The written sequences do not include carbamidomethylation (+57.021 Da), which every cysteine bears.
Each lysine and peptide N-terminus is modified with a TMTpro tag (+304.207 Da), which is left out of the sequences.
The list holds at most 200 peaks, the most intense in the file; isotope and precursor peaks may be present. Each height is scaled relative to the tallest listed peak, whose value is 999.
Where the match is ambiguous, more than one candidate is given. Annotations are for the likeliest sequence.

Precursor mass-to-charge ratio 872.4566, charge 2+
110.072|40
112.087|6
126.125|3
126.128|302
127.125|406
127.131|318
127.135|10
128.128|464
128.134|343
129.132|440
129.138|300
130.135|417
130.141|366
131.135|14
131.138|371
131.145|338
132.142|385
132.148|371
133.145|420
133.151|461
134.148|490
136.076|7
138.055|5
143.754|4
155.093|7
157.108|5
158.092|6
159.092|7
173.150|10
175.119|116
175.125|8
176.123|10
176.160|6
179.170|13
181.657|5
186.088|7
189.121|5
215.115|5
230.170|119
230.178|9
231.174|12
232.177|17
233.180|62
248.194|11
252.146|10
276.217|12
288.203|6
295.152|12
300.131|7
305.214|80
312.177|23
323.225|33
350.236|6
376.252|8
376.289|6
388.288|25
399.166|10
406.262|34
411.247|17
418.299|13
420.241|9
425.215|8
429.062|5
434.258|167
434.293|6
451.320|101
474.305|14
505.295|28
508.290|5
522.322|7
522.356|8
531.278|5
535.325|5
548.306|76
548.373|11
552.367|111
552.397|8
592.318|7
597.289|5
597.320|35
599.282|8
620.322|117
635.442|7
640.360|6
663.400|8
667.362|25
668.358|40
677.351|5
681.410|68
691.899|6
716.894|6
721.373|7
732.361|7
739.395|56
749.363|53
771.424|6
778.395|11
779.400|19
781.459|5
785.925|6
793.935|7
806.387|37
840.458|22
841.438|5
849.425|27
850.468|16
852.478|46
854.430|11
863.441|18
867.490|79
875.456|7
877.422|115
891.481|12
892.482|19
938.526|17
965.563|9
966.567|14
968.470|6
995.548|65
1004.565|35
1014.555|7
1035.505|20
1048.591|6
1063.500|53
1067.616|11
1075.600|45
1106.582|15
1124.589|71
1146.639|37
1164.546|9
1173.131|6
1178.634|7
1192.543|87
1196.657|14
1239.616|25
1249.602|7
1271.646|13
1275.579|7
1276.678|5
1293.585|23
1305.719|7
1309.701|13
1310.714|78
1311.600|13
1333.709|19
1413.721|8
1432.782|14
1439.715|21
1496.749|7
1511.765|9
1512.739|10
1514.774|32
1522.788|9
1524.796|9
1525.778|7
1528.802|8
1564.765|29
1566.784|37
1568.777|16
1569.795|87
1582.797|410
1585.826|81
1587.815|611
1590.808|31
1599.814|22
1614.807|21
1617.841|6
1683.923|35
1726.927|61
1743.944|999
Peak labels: 126.125: reporter ion | 126.128: reporter ion | 127.125: reporter ion | 127.131: reporter ion | 127.135: reporter ion | 128.128: reporter ion | 128.134: reporter ion | 129.132: reporter ion | 129.138: reporter ion | 130.135: reporter ion | 130.141: reporter ion | 131.135: reporter ion | 131.138: reporter ion | 131.145: reporter ion | 132.142: reporter ion | 132.148: reporter ion | 133.145: reporter ion | 133.151: reporter ion | 134.148: reporter ion | 159.092: Imm-W | 305.214: tag ion | 406.262: a1+ | 434.258: b1+ | 434.293: y1-NH3+ | 451.320: y1+ | 505.295: b2+ | 552.367: y2+ | 620.322: b3+ | 663.400: y3-H2O+ | 681.410: y3+ | 721.373: a4+ | 749.363: b4+ | 778.395: a5+ | 806.387: b5+ | 849.425: a6+ | 850.468: y4-NH3+ | 867.490: y4+ | 877.422: b6+ | 938.526: y5+ | 995.548: y6+ | 1035.505: a7+ | 1063.500: b7+ | 1106.582: y7-H2O+ | 1124.589: y7+ | 1164.546: a8+ | 1192.543: b8+ | 1239.616: y8+ | 1275.579: b9-H2O+ | 1293.585: b9+
Best hit: EADEGAWETK (prob. 99%)
Modifications: only the fixed ones; Calculated mass: 1742.8972 Da; Mass error: +0.8 ppm; Explained intensity: 65%; Bond coverage: 9 of 9; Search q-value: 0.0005; Protein's organism: Python bivittatus; Measured neutral mass: 1742.899 Da; Order taken from the database: none

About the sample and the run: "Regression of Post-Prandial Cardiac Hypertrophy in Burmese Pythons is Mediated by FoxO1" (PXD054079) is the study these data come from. Origin (species): Python bivittatus. Recorded for this sample: material: heart ventricle tissue; mixed: pooled feeding timepoints (TMT multiplex). The sample was digested using trypsin. MS used: Q Exactive HF-X. Fragment peaks have been charge-reduced to 1+ wherever their charge could be determined.